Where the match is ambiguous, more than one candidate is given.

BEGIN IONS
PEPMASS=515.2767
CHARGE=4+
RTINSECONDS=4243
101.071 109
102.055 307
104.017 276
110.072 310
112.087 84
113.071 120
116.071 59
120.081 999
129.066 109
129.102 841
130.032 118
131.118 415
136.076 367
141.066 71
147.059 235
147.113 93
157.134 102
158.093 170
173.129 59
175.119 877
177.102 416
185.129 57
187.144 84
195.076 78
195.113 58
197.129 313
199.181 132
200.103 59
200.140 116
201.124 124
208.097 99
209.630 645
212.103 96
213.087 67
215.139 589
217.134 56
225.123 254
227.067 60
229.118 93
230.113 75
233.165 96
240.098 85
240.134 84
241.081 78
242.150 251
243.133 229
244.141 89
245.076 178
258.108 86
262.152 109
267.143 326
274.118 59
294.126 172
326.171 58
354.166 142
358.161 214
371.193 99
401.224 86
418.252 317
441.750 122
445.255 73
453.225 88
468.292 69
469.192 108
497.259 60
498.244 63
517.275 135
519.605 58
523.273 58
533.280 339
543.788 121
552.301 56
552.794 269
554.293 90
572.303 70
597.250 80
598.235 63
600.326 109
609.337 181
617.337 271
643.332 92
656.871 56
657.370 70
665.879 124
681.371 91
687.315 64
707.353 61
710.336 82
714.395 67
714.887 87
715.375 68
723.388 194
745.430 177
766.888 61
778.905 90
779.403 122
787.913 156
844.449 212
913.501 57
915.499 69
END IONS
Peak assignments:
y1 +R: 175.119
y3 +SR: 418.252
y3++: 209.630
y4 +N(+0.98): 533.280
y4++: 267.143
y7++ +EKD: 453.225
y8++ +K: 517.275
y9++ +A: 552.794
y10++ +L: 609.337
y11++ +L: 665.879
y12++ +D: 723.388
y13++ +E: 787.913
y14++ +L: 844.449
b2 +IQ: 242.150
b3 +E: 371.193
y1-NH3: 158.093
y3-NH3: 401.224
y9-H2O++: 543.788
y10-H2O++: 600.326
y11-H2O++: 656.871
y13-H2O++: 778.905
y13-NH3++: 779.403
b2-NH3: 225.123
b3-NH3: 354.166
b6-H2O: 710.336
LED internal: 358.161
immonium Q: 101.071
immonium E: 102.055
immonium R-NH3: 112.087
y11-H2O++ iso1: 657.370
Proposed peptide: IQELEDLLAKEKDN(+0.98)SRR (secure, 99%)
Modifications: deamidation on N14
Monoisotopic mass: 2057.0753 Da
Cleavages seen: 12 of 16
Protein match: Lamin-B1 (LMNB1, P20700)
Residues: 321-337
Organism: Homo sapiens
Order not fixed by the main ion series: I1-Q2, E11-D13, S15-R16

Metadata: The sample material stems from Homo sapiens. Sample conditions: material: peripheral blood mononuclear cells; treatment: inflammatory stimulation plus dexamethasone; extract: nuclear proteins; method: Q Exactive LC-MS/MS. Enzyme used for proteolysis: trypsin. Fragmentation was done with HCD.